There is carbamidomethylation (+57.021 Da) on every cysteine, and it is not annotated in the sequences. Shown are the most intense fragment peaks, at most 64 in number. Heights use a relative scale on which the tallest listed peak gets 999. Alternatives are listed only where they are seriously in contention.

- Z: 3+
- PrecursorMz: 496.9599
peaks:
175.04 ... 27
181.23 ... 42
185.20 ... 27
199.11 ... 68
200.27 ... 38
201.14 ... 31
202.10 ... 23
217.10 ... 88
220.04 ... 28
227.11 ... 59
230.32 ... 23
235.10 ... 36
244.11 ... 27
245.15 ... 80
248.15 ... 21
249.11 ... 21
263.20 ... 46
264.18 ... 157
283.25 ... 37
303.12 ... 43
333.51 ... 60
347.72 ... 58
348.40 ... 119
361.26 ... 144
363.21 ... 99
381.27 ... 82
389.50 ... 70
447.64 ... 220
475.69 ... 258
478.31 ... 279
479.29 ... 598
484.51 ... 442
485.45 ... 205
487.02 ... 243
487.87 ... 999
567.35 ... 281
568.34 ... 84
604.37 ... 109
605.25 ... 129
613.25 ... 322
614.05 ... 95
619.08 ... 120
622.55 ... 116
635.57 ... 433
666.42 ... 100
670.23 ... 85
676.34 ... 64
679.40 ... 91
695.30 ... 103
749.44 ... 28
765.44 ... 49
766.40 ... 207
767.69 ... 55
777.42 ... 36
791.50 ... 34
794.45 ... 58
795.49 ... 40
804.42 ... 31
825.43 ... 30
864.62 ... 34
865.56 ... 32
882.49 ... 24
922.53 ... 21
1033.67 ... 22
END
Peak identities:
- y2, 264.18
- y5, 567.35
- y6, 666.42
- y7, 794.45
- y11++, 635.57
- b2, 220.04
- b6, 695.30
- b6++, 348.40
- b8, 922.53
- b11++, 613.25
- b12++, 670.23
- b11-H2O++, 604.37
- y5 iso1, 568.34
Possible peptides:
1) SK(+4.03)DK(+4.03)LDQVSSEIK(+4.03), very strong, 99%
Calculated monoisotopic mass: 1487.8585 Da; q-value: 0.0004; Source protein: Very-long-chain 3-oxoacyl-CoA reductase (HSD17B12, Q53GQ0); Location: 83-95; Precursor neutral mass: 1487.858 Da; Order not shown by the fragments: S1-K2, D3-D6, S9-E11

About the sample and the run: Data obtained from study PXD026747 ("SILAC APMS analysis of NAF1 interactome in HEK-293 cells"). The specimen is from Homo sapiens. The sample: strain: Flp-In T-REx 293; material: cells; time: 3 h induction. Cleaved with trypsin. The instrument was LTQ Orbitrap Elite. MS2 resolution: low (0.5 m/z tolerance).